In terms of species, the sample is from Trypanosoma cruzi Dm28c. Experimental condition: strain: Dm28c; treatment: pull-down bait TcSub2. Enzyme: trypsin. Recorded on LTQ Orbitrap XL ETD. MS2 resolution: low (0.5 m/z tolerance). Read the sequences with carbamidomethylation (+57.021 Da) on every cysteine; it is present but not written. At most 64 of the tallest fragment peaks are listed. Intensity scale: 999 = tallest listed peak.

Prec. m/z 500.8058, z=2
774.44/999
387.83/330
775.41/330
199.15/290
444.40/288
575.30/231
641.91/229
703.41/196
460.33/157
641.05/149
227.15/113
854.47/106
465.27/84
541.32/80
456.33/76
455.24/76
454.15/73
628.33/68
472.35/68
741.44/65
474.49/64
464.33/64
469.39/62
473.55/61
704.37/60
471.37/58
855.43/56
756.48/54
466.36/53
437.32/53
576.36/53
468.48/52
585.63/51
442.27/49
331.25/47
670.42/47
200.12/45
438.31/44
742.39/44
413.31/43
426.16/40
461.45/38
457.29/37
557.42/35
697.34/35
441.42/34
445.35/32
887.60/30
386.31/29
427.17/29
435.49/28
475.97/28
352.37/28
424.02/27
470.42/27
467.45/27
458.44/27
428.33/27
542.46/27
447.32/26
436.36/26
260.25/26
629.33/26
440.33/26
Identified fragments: 774.44 y7, 387.83 y7(2+), 775.41 y7 isotope, 199.15 a2, 444.40 y8(2+), 575.30 y5, 703.41 y6, 460.33 y4, 227.15 b2, 854.47 b8, 541.32 b5, 741.44 b7, 704.37 y6 isotope, 855.43 b8 isotope, 756.48 y7-H2O, 576.36 y5 isotope, 442.27 y4-H2O, 331.25 y3, 670.42 b6, 461.45 y4 isotope, 887.60 y8, 542.46 b5 isotope, 260.25 y2
Sequence: LIAKDEALK
Match confidence: very high, 99%
Modifications: none
Precursor error: +0.6 ppm
Intensity explained: 63%
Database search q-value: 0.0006
Protein: Large ribosomal subunit protein uL15 (C3747_1g654, A0A2V2XMI2)
Protein positions: 81-89
Organism: Trypanosoma cruzi
Measured neutral mass: 999.597 Da